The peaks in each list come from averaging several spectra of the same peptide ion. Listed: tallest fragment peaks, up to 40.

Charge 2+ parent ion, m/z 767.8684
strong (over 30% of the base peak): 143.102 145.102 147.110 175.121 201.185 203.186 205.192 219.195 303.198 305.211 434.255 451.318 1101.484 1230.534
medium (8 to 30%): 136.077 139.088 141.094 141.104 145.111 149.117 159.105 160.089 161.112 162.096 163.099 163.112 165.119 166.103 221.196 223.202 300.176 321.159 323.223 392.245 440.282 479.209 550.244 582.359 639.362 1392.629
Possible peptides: {"(+304.21)-ETC(+57.02)TAGC(+57.02)IYR": 0.60}
Fragment assignments: 136.077 (immonium Y), 175.121 (y1), 305.211 (cleaved tag), 321.159 (y2-NH3), 434.255 (b1), 1101.484 (y9)

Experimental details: Sample from Escherichia coli. Fragmentation was carried out by HCD.